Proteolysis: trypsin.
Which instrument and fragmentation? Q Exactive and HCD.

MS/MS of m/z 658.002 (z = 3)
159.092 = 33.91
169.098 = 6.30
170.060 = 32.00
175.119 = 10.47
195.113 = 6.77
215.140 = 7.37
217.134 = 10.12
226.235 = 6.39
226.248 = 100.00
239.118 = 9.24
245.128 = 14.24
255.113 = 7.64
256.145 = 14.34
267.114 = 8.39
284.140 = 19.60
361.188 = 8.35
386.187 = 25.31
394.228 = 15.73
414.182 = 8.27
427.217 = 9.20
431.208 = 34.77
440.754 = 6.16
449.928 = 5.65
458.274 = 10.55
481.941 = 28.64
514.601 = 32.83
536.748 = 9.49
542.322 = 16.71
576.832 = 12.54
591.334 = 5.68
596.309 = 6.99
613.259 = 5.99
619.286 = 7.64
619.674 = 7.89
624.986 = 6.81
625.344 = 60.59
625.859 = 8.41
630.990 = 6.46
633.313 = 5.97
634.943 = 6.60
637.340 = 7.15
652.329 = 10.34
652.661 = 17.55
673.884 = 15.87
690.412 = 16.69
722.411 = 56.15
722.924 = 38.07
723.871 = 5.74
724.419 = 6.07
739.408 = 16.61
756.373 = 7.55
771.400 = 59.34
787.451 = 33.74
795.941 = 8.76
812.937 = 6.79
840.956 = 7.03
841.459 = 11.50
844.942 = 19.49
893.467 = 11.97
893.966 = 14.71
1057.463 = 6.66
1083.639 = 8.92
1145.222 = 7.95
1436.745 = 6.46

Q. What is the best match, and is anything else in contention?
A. WPFPPPS[Phospho]PAKPIM[Oxidation]AALR
ID confidence: 0.99

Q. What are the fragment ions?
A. 159.092 [imm W], 169.098 [internal PA], 175.119 [y(1)], 195.113 [internal PP], 217.134 [internal PF-CO], 245.128 [internal PF], 256.145 [a(2)], 284.140 [b(2)], 394.228 [y(7)^2+], 431.208 [b(3)], 458.274 [y(8)^2+], 514.601 [y(14)^3+], 542.322 [y(10)^2+], 576.832 [y(11)-H3PO4^2+], 625.344 [parent-H3PO4^3+], 652.329 [parent-NH3^3+], 652.661 [parent-NH3^3+ isotope], 673.884 [y(13)-H3PO4^2+], 722.411 [y(14)-H3PO4^2+], 771.400 [y(14)^2+], 787.451 [y(7)], 795.941 [y(15)-H3PO4^2+], 812.937 [y(15)-CH4SO^2+], 844.942 [y(15)^2+], 893.467 [y(16)^2+], 893.966 [y(16)^2+ isotope], 1057.463 [b(9)], 1083.639 [y(10)]